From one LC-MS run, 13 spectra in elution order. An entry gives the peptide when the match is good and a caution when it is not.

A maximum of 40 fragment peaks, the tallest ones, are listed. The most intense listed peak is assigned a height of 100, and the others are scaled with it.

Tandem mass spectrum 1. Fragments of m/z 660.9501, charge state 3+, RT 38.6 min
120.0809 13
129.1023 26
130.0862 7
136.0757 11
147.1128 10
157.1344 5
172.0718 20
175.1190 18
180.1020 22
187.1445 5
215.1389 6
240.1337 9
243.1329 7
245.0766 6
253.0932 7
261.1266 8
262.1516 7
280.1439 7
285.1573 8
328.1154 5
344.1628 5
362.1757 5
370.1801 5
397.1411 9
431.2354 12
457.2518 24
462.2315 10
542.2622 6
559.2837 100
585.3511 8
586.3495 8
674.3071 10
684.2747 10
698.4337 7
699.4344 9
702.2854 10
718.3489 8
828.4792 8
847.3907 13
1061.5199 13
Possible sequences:
1. GSHDFGTIGSGGSM[Oxidation]DPGE[Methyl]SR - 0.40
Interpreted peaks:
120.0809 13 immonium F
129.1023 26 ?
130.0862 7 ?
136.0757 11 ?
147.1128 10 ?
157.1344 5 ?
172.0718 20 ?
175.1190 18 y1
180.1020 22 ?
187.1445 5 int. TI-CO
215.1389 6 int. TI
240.1337 9 ?
243.1329 7 ?
245.0766 6 ?
253.0932 7 int. HD
261.1266 8 ?
262.1516 7 y2
280.1439 7 y5++
285.1573 8 ?
328.1154 5 ?
344.1628 5 ?
362.1757 5 ?
370.1801 5 ?
397.1411 9 ?
431.2354 12 ?
457.2518 24 ?
462.2315 10 y4
542.2622 6 y5-NH3
559.2837 100 y5
585.3511 8 ?
586.3495 8 ?
674.3071 10 y6
684.2747 10 b7-H2O
698.4337 7 ?
699.4344 9 ?
702.2854 10 b7
718.3489 8 ?
828.4792 8 ?
847.3907 13 ?
1061.5199 13 ?

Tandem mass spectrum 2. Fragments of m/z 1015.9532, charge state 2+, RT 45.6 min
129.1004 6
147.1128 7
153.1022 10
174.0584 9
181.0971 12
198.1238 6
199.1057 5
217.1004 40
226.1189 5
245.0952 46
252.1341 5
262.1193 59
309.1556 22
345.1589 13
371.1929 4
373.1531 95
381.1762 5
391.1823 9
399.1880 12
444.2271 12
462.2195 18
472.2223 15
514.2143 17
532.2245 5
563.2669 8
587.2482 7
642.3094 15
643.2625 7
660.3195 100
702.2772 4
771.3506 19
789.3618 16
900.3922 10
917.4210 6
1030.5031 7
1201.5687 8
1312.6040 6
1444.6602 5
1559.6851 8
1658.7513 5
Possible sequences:
1. [Acetyl]-MAQVDDQGNLQEPTAEDK - 0.90
Mods: acetylation on the N-terminus; Elemental formula: C82H131N23O35S; Calculated monoisotopic mass: 2029.8899 Da; Mass error: +1.0 ppm; Protein: Flagellar filament outer layer protein (flaA, Q73M00)
Interpreted peaks:
129.1004 6 ?
147.1128 7 y1
153.1022 10 ?
174.0584 9 b1
181.0971 12 int. PT-H2O
198.1238 6 ?
199.1057 5 int. PT
217.1004 40 a2
226.1189 5 ?
245.0952 46 b2
252.1341 5 ?
262.1193 59 ?
309.1556 22 ?
345.1589 13 a3
371.1929 4 int. LQE
373.1531 95 b3
381.1762 5 ?
391.1823 9 y3
399.1880 12 int. EPTA
444.2271 12 a4
462.2195 18 y4
472.2223 15 b4
514.2143 17 int. PTAED
532.2245 5 ?
563.2669 8 y5
587.2482 7 b5
642.3094 15 y6-H2O
643.2625 7 ?
660.3195 100 y6
702.2772 4 b6
771.3506 19 y7-H2O
789.3618 16 y7
900.3922 10 y8-NH3
917.4210 6 y8
1030.5031 7 y9
1201.5687 8 y11
1312.6040 6 y12-NH3
1444.6602 5 y13
1559.6851 8 y14
1658.7513 5 y15

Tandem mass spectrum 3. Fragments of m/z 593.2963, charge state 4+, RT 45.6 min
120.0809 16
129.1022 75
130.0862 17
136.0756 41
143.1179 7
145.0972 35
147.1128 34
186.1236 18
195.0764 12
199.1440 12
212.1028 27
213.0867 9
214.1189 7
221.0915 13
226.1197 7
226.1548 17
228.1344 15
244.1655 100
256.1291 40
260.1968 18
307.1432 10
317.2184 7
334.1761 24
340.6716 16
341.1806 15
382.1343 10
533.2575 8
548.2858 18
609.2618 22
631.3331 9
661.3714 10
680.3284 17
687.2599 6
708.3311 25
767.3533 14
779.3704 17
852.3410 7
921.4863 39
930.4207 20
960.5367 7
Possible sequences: none found

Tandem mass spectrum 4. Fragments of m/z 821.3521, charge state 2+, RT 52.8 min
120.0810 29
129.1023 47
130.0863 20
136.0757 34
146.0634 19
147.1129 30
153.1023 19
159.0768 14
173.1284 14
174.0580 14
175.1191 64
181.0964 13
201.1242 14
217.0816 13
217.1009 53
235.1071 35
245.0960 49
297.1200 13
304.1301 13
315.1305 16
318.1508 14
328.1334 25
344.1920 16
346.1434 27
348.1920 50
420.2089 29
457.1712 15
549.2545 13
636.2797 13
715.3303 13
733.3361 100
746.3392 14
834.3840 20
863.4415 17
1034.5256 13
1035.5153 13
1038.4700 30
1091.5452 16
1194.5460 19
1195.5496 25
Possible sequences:
1. [Acetyl]-MATEEGFTPSEGSEK - 0.90
Mods: acetylation on the N-terminus; Elemental formula: C68H104N16O29S; Calculated monoisotopic mass: 1640.6876 Da; Mass error: +1.3 ppm; Protein: Flagellar filament outer layer protein (flaA, Q73M00)
Interpreted peaks:
120.0810 29 immonium F
129.1023 47 y1-H2O
130.0863 20 y1-NH3
136.0757 34 ?
146.0634 19 a1
147.1129 30 y1
153.1023 19 ?
159.0768 14 ?
173.1284 14 ?
174.0580 14 b1
175.1191 64 ?
181.0964 13 ?
201.1242 14 ?
217.0816 13 int. SE
217.1009 53 a2
235.1071 35 ?
245.0960 49 b2
297.1200 13 ?
304.1301 13 ?
315.1305 16 ?
318.1508 14 a3
328.1334 25 b3-H2O
344.1920 16 ?
346.1434 27 b3
348.1920 50 ?
420.2089 29 y4
457.1712 15 b4-H2O
549.2545 13 y5
636.2797 13 y6
715.3303 13 y7-H2O
733.3361 100 y7
746.3392 14 ?
834.3840 20 y8
863.4415 17 ?
1034.5256 13 ?
1035.5153 13 ?
1038.4700 30 y10
1091.5452 16 ?
1194.5460 19 ?
1195.5496 25 ?

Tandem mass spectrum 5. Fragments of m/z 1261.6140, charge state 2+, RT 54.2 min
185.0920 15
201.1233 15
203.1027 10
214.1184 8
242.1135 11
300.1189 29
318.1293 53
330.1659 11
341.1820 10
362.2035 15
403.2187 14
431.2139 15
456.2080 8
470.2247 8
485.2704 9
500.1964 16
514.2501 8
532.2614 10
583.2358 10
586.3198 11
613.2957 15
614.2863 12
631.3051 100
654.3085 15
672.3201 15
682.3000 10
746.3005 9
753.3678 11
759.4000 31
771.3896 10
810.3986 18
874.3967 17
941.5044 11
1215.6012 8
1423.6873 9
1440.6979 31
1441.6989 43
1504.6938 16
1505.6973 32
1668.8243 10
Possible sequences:
1. TTDITGTVNLPEGTDM[Oxidation]VKPGDNTK as its M+2 isotope - 0.90
Mods: oxidation on M16; Elemental formula: C104H174N28O42S; Calculated monoisotopic mass: 2519.2061 Da; Protein: Elongation factor Tu (tuf, Q73PN3)
Interpreted peaks:
185.0920 15 b2-H2O
201.1233 15 int. TV
203.1027 10 b2
214.1184 8 int. VN
242.1135 11 ?
300.1189 29 b3-H2O
318.1293 53 b3
330.1659 11 int. TDI
341.1820 10 ?
362.2035 15 y3
403.2187 14 a4
431.2139 15 b4
456.2080 8 ?
470.2247 8 ?
485.2704 9 ?
500.1964 16 int. PEGTD
514.2501 8 b5-H2O
532.2614 10 b5
583.2358 10 ?
586.3198 11 ?
613.2957 15 y6-H2O
614.2863 12 ?
631.3051 100 y6
654.3085 15 ?
672.3201 15 b7-H2O
682.3000 10 ?
746.3005 9 ?
753.3678 11 ?
759.4000 31 y7
771.3896 10 b8-H2O
810.3986 18 ?
874.3967 17 ?
941.5044 11 y9-CH4SO
1215.6012 8 ?
1423.6873 9 ?
1440.6979 31 y14-CH4SO
1441.6989 43 y14-CH4SO isotope
1504.6938 16 y14
1505.6973 32 y14 isotope
1668.8243 10 ?

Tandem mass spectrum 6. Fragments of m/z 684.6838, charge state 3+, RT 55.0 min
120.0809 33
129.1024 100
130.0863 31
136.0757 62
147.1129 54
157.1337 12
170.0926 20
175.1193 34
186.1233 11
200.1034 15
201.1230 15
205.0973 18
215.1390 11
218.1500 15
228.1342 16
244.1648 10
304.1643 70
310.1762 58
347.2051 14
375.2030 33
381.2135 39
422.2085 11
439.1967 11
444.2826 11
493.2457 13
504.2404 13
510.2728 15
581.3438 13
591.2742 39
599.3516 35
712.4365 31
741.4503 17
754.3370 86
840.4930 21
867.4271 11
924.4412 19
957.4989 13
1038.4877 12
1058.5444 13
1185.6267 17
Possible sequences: not identified

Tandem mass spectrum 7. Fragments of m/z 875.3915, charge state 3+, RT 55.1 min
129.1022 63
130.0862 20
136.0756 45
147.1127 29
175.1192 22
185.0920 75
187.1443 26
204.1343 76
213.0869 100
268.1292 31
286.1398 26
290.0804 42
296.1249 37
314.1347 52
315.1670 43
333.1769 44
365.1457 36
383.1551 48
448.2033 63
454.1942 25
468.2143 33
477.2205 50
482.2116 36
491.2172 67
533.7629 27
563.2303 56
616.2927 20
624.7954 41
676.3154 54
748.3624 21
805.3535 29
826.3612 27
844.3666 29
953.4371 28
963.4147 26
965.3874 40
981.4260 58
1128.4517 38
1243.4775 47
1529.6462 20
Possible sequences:
1. E[Methyl]GTSAE[Methyl]KDHIATIDYC[Carbamidomethyl]ELDDEGK - 0.25
Interpreted peaks:
129.1022 63 y1-H2O
130.0862 20 y1-NH3
136.0756 45 immonium Y
147.1127 29 y1
175.1192 22 ?
185.0920 75 ?
187.1443 26 ?
204.1343 76 y2
213.0869 100 ?
268.1292 31 ?
286.1398 26 ?
290.0804 42 ?
296.1249 37 ?
314.1347 52 ?
315.1670 43 y3-H2O
333.1769 44 y3
365.1457 36 ?
383.1551 48 ?
448.2033 63 y4
454.1942 25 ?
468.2143 33 ?
477.2205 50 ?
482.2116 36 ?
491.2172 67 ?
533.7629 27 ?
563.2303 56 y5
616.2927 20 ?
624.7954 41 ?
676.3154 54 y6
748.3624 21 ?
805.3535 29 y7
826.3612 27 ?
844.3666 29 ?
953.4371 28 ?
963.4147 26 ?
965.3874 40 y8
981.4260 58 ?
1128.4517 38 y9
1243.4775 47 y10
1529.6462 20 ?

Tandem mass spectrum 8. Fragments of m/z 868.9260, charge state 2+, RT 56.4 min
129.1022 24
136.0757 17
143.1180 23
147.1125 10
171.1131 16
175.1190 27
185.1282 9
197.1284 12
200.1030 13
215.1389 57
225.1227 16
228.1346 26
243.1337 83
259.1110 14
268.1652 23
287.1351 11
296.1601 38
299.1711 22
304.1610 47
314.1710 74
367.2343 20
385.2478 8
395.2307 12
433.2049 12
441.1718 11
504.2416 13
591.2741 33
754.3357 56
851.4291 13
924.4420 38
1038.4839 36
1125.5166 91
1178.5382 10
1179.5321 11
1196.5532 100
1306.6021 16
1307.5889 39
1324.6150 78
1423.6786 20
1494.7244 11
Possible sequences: no peptide assigned

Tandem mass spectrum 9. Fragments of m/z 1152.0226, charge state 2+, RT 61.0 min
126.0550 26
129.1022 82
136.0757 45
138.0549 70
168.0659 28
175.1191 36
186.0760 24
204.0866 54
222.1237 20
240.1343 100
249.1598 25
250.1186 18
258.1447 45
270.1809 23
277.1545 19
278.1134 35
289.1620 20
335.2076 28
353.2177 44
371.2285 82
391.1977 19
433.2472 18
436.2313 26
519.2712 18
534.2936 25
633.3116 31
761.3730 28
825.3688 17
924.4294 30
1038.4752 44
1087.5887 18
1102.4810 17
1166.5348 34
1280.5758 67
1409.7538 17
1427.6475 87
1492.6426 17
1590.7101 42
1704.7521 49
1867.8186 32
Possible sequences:
1. EKLYNYFNQNYQNM[Oxidation]FNR as its M+1 isotope - 0.95
Mods: oxidation on M14; Elemental formula: C103H144N28O31S; Calculated monoisotopic mass: 2301.0273 Da; Protein: Cytoplasmic filament protein A (cfpA, Q73PF7)
Interpreted peaks:
126.0550 26 ?
129.1022 82 ?
136.0757 45 immonium Y
138.0549 70 ?
168.0659 28 ?
175.1191 36 y1
186.0760 24 ?
204.0866 54 ?
222.1237 20 ?
240.1343 100 b2-H2O
249.1598 25 ?
250.1186 18 ?
258.1447 45 b2
270.1809 23 ?
277.1545 19 ?
278.1134 35 ?
289.1620 20 y2
335.2076 28 ?
353.2177 44 b3-H2O
371.2285 82 b3
391.1977 19 int. LYN
433.2472 18 ?
436.2313 26 y3
519.2712 18 y4-CH4SO
534.2936 25 b4
633.3116 31 y5-CH4SO
761.3730 28 y6-CH4SO
825.3688 17 y6
924.4294 30 y7-CH4SO
1038.4752 44 y8-CH4SO
1087.5887 18 ?
1102.4810 17 y8
1166.5348 34 y9-CH4SO
1280.5758 67 y10-CH4SO
1409.7538 17 ?
1427.6475 87 y11-CH4SO
1492.6426 17 ?
1590.7101 42 y12-CH4SO
1704.7521 49 y13-CH4SO
1867.8186 32 y14-CH4SO

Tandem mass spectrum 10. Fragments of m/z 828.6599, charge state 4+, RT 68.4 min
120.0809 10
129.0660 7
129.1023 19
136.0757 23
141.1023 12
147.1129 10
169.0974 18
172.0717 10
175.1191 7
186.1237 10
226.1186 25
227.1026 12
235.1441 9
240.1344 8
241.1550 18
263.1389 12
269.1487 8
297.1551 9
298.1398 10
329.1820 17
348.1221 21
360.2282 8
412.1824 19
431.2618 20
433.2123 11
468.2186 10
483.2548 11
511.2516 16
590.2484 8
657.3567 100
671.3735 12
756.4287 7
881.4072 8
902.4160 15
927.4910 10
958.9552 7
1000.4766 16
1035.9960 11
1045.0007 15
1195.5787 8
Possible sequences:
1. MTDIEKYSAE[Methyl]LQNHEITAPAGAGNVPEANVK - 0.20
2. MTDIEKYSAELQNHE[Methyl]ITAPAGAGNVPEANVK - 0.20
The peaks do not settle the modification site.
Interpreted peaks (best match):
120.0809 10 ?
129.0660 7 int. AG
129.1023 19 y1-H2O
136.0757 23 immonium Y
141.1023 12 int. AP-CO
147.1129 10 y1
169.0974 18 int. AP
172.0717 10 int. GN
175.1191 7 ?
186.1237 10 ?
226.1186 25 int. PAG
227.1026 12 int. PE
235.1441 9 ?
240.1344 8 int. APA
241.1550 18 ?
263.1389 12 ?
269.1487 8 ?
297.1551 9 int. APAG
298.1398 10 int. PEA
329.1820 17 y6++
348.1221 21 b3
360.2282 8 y3
412.1824 19 int. PEAN
431.2618 20 y4
433.2123 11 ?
468.2186 10 int. PAGAGN
483.2548 11 ?
511.2516 16 int. PEANV
590.2484 8 b5
657.3567 100 y6
671.3735 12 ?
756.4287 7 y7
881.4072 8 b7
902.4160 15 b15++
927.4910 10 y9
958.9552 7 b16++
1000.4766 16 b17-H2O++
1035.9960 11 b18-H2O++
1045.0007 15 b18++
1195.5787 8 ?

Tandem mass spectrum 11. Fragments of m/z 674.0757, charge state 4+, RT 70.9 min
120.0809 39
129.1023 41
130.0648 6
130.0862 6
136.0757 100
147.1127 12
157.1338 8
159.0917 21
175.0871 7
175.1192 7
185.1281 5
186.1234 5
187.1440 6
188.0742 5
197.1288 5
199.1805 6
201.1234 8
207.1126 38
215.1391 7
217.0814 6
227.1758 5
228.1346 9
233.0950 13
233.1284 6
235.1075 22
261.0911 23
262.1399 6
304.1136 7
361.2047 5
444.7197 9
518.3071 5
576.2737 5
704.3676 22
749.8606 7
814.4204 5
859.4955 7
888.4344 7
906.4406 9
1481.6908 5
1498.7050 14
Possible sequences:
1. YALTDSMWVKPYANFW[Oxidation]GETNRK - 0.40
Interpreted peaks:
120.0809 39 immonium F
129.1023 41 y1-H2O
130.0648 6 ?
130.0862 6 y1-NH3
136.0757 100 immonium Y
147.1127 12 y1
157.1338 8 int. AL-CO
159.0917 21 immonium W
175.0871 7 ?
175.1192 7 ?
185.1281 5 int. AL
186.1234 5 ?
187.1440 6 int. LT-CO
188.0742 5 ?
197.1288 5 int. LT-H2O
199.1805 6 ?
201.1234 8 ?
207.1126 38 a2
215.1391 7 int. LT
217.0814 6 int. TD
227.1758 5 ?
228.1346 9 ?
233.0950 13 ?
233.1284 6 ?
235.1075 22 b2
261.0911 23 ?
262.1399 6 ?
304.1136 7 int. TDS
361.2047 5 ?
444.7197 9 y7-H2O++
518.3071 5 y4
576.2737 5 ?
704.3676 22 y6
749.8606 7 y12++
814.4204 5 ?
859.4955 7 ?
888.4344 7 y7-H2O
906.4406 9 y7
1481.6908 5 y12-NH3
1498.7050 14 y12

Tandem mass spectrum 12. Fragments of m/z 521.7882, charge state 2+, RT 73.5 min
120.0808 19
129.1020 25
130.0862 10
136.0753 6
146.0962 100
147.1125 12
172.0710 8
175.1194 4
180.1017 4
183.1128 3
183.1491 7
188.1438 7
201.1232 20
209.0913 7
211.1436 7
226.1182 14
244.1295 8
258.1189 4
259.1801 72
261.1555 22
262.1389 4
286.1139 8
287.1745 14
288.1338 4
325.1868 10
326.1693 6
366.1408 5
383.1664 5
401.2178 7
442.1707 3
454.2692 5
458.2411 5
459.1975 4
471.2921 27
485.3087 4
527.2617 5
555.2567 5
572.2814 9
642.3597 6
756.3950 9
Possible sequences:
1. [Delta:H(2)C(2)]-LFNGNPLNK - 0.90
Mods: an acetaldehyde adduct on the N-terminus; Calculated monoisotopic mass: 1041.5607 Da; Mass error: +1.1 ppm; Protein: Flagellar filament outer layer protein FlaA, putative (TDE_1409, Q73MU8)
Interpreted peaks:
120.0808 19 immonium F
129.1020 25 y1-H2O
130.0862 10 y1-NH3
136.0753 6 ?
146.0962 100 ?
147.1125 12 y1
172.0710 8 int. NG
175.1194 4 ?
180.1017 4 ?
183.1128 3 ?
183.1491 7 int. PL-CO
188.1438 7 ?
201.1232 20 ?
209.0913 7 ?
211.1436 7 int. PL
226.1182 14 ?
244.1295 8 y2-NH3
258.1189 4 ?
259.1801 72 a2
261.1555 22 y2
262.1389 4 ?
286.1139 8 int. NGN
287.1745 14 b2
288.1338 4 ?
325.1868 10 int. NPL
326.1693 6 ?
366.1408 5 ?
383.1664 5 int. NGNP
401.2178 7 b3
442.1707 3 ?
454.2692 5 y4-NH3
458.2411 5 b4
459.1975 4 ?
471.2921 27 y4
485.3087 4 ?
527.2617 5 ?
555.2567 5 b5-NH3
572.2814 9 b5
642.3597 6 y6
756.3950 9 y7

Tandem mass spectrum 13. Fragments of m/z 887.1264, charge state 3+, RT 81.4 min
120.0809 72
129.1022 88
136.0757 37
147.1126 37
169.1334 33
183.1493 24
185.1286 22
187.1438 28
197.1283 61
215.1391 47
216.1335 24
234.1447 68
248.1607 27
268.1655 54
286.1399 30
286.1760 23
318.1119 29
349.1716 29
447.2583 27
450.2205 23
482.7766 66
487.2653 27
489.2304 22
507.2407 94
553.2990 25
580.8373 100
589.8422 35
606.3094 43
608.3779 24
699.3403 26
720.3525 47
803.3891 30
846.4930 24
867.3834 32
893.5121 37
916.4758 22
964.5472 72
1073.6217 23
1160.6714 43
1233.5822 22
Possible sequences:
1. [Delta:H(2)C(2)]-LGSKPVDGLALTLAMDALM[Oxidation]NVGTDSK - 0.65
2. [Delta:H(2)C(2)]-LGSKPVDGLALTLAM[Oxidation]DALMNVGTDSK - 0.20
The peaks do not settle the modification site.
Protein: Major outer sheath protein (TDE_0405, F7IWF6)
Interpreted peaks (best match):
120.0809 72 ?
129.1022 88 y1-H2O
136.0757 37 ?
147.1126 37 y1
169.1334 33 a2
183.1493 24 ?
185.1286 22 int. LA
187.1438 28 int. LT-CO
197.1283 61 b2
215.1391 47 int. LT
216.1335 24 y2-H2O
234.1447 68 y2
248.1607 27 ?
268.1655 54 int. ALT-H2O
286.1399 30 int. DGL
286.1760 23 int. ALT
318.1119 29 int. AMD
349.1716 29 y3
447.2583 27 b9++
450.2205 23 y4
482.7766 66 b10++
487.2653 27 ?
489.2304 22 y5-H2O
507.2407 94 y5
553.2990 25 int. PVDGLA
580.8373 100 b12-H2O++
589.8422 35 b12++
606.3094 43 y6
608.3779 24 b6
699.3403 26 ?
720.3525 47 y7
803.3891 30 y8-CH4SO
846.4930 24 ?
867.3834 32 y8
893.5121 37 b9
916.4758 22 y9-CH4SO
964.5472 72 b10
1073.6217 23 ?
1160.6714 43 b12-H2O
1233.5822 22 y12-CH4SO

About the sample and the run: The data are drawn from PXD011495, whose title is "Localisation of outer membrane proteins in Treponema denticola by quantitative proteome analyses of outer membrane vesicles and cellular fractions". Origin (species): Treponema denticola ATCC 35405. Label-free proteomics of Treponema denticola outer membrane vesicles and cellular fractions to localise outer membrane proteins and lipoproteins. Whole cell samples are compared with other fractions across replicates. SDS-PAGE for 6 min, in-gel trypsin digestion, Orbitrap (Q Exactive) LC-MS/MS, label-free quantification with MaxQuant. The sample: strain: ATCC 35405. The proteins were cleaved with trypsin. Analysis was carried out on Q Exactive.